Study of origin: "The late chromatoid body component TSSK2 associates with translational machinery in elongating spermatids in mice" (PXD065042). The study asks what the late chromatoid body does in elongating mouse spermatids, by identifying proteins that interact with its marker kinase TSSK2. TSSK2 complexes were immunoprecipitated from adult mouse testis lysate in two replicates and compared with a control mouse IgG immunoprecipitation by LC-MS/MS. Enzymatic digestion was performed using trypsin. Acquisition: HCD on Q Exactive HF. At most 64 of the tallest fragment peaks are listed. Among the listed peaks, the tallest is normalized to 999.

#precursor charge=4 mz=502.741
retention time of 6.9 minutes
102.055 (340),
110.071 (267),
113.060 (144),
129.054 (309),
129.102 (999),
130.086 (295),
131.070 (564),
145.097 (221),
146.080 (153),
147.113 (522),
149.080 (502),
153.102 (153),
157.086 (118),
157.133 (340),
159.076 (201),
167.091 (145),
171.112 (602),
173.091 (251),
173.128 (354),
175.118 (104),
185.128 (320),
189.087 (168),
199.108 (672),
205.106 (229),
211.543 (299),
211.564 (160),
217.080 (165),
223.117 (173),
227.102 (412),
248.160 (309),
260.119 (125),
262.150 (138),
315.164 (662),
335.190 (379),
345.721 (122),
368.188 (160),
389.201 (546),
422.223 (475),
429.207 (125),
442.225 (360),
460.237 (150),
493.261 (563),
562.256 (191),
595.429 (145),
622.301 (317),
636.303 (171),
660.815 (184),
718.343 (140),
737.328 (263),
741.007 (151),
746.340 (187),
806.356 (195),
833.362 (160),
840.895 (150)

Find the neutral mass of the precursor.
2006.935 Da, found by subtracting 1.00728 from the m/z and multiplying the difference by 4.

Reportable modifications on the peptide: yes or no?
No, none to report.

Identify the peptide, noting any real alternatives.
TPESTENRKEVDEASSTK
Chance of being right: 99%

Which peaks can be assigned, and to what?
y1-H2O = 129.102 | b2 = 199.108 | a2 = 171.112 | y5 = 493.261 | y1 = 147.113 | y4 = 422.223 | y3 = 335.190 | imm. E = 102.055 | y6 = 622.301 | y2 = 248.160 | y1-NH3 = 130.086 | y7 = 737.328 | b11^2 = 636.303 | y15^2 = 840.895